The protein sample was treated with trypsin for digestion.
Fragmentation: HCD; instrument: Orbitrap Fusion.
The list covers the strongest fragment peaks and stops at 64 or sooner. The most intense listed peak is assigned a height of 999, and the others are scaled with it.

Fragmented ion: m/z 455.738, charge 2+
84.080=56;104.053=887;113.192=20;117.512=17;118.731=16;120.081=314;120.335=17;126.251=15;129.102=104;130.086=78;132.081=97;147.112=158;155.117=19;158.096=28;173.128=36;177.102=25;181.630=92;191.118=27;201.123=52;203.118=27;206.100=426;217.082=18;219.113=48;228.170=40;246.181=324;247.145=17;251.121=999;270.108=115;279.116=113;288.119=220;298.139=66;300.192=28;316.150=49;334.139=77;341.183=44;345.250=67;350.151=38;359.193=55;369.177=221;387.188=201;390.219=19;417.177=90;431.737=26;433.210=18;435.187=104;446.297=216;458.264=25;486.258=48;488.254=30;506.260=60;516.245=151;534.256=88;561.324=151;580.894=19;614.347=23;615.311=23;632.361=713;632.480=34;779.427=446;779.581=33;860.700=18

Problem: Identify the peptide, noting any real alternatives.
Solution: MFADTVVK (confidence 99%)

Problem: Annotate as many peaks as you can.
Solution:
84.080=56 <immonium K-NH3>;104.053=887 <immonium M>;113.192=20 <?>;117.512=17 <?>;118.731=16 <?>;120.081=314 <immonium F>;120.335=17 <?>;126.251=15 <?>;129.102=104 <y1-H2O>;130.086=78 <y1-NH3>;132.081=97 <?>;147.112=158 <y1>;155.117=19 <?>;158.096=28 <?>;173.128=36 <int TV-CO>;177.102=25 <?>;181.630=92 <?>;191.118=27 <int FA-CO>;201.123=52 <int TV>;203.118=27 <?>;206.100=426 <?>;217.082=18 <int DT>;219.113=48 <int FA>;228.170=40 <y2-H2O>;246.181=324 <y2>;247.145=17 <?>;251.121=999 <a2>;270.108=115 <int ADT-H2O>;279.116=113 <b2>;288.119=220 <int ADT>;298.139=66 <int DTV-H2O>;300.192=28 <int TVV>;316.150=49 <int DTV>;334.139=77 <int FAD>;341.183=44 <?>;345.250=67 <y3>;350.151=38 <b3>;359.193=55 <?>;369.177=221 <?>;387.188=201 <int ADTV>;390.219=19 <y7++>;417.177=90 <?>;431.737=26 <?>;433.210=18 <?>;435.187=104 <int FADT>;446.297=216 <y4>;458.264=25 <?>;486.258=48 <?>;488.254=30 <?>;506.260=60 <?>;516.245=151 <?>;534.256=88 <?>;561.324=151 <y5>;580.894=19 <?>;614.347=23 <y6-H2O>;615.311=23 <?>;632.361=713 <y6>;632.480=34 <?>;779.427=446 <y7>;779.581=33 <?>;860.700=18 <?>

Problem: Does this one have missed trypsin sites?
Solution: It has none.

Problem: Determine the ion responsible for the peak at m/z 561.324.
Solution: The m/z 561.324 peak is y5, meaning the last 5 residues (DTVVK), charge 1+.

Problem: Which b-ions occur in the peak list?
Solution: b2 and b3.